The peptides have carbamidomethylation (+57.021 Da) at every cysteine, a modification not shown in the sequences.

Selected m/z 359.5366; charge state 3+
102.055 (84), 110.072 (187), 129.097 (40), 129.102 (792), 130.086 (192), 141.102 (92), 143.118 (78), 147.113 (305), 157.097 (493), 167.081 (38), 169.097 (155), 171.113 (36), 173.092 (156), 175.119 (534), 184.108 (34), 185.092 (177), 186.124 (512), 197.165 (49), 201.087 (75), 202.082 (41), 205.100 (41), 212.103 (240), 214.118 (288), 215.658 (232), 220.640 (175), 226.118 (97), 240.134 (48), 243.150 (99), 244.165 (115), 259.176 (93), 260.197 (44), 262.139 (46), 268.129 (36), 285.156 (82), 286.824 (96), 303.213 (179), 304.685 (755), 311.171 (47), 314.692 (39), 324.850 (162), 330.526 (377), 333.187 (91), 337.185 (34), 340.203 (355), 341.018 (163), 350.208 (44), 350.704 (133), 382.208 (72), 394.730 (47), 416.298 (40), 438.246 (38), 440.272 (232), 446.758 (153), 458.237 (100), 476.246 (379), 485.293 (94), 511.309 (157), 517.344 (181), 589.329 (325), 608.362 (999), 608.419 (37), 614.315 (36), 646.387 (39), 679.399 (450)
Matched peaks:
175.119,y1 +R
303.213,y2 +K
440.272,y3 +H
220.640,y3^2+
511.309,y4 +A
608.362,y5 +P
304.685,y5^2+
679.399,y6 +A
340.203,y6^2+
446.758,y8^2+ +NV
330.526,y9^3+ +P
185.092,b2 +SP
438.246,y8-NH3^2+
167.081,b2-H2O
157.097,a2
141.102,AP-CO internal
143.118,VA-CO internal
169.097,AP internal
171.113,VA internal
184.108,PN-CO internal
186.124,NV-CO internal
212.103,PN internal
214.118,NV internal
240.134,APA internal
285.156,NVA internal
311.171,PNV internal
382.208,PNVA internal
110.072,H immonium
Shortlist:
- SPNVAPAHKR | 0.99
Modifications: none; Calculated monoisotopic mass: 1075.5887 Da; Matched intensity: 60%; Bond coverage: 8 of 9; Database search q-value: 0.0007; Observed mass: 1075.588 Da

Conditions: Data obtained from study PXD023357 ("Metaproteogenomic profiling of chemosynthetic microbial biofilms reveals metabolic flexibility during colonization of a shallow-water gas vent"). Experimental condition: organism: microbial mat metagenome (Epsilon- and Gammaproteobacteria); material: filamentous microbial biofilm; setting: shallow-water marine gas vent, about 3 m depth; extract: total protein, Laemmli buffer and urea, in-gel trypsin digest; method: label-free nanoLC-MS/MS, C18, Q Exactive HF, data-dependent acquisition. Digest: trypsin.